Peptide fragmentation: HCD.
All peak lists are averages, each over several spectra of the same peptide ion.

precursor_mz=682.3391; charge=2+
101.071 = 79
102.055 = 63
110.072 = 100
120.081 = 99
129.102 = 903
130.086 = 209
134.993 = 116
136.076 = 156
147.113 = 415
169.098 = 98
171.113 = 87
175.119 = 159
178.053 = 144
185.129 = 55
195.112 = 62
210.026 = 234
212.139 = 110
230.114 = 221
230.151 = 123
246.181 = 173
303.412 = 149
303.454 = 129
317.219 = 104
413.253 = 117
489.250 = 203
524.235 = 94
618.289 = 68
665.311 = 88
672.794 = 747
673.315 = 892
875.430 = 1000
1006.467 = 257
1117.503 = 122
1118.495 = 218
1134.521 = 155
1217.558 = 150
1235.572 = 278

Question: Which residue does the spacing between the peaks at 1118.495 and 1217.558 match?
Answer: With a residue mass of 99.068, valine (V) matches the gap of 99.063.

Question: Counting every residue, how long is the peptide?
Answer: Peptide length = 12 residues.

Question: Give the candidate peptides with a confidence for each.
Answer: KTQMPSMNEAVK (firm)

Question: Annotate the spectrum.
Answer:
875.430: y8
129.102: y1-18
147.113: y1
1235.572: y11
1006.467: y9
230.114: internal TQ
1118.495: b10
130.086: y1-17
489.250: b4
246.181: y2
1134.521: y10
1217.558: b11
230.151: b2
1117.503: y10-17
212.139: b2-18
317.219: y3
524.235: b9^2+
171.113: internal AV
101.071: imm(Q)
618.289: y11^2+
102.055: imm(E)

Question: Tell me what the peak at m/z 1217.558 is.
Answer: m/z 1217.558 = b11; the first 11 residues (KTQMPSMNEAV), charge 1+.

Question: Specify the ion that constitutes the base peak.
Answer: That peak, m/z 875.430, is y8: the last 8 residues (PSMNEAVK), charge 1+.

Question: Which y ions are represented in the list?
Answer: y1, y2, y3, y8, y9, y10 and y11.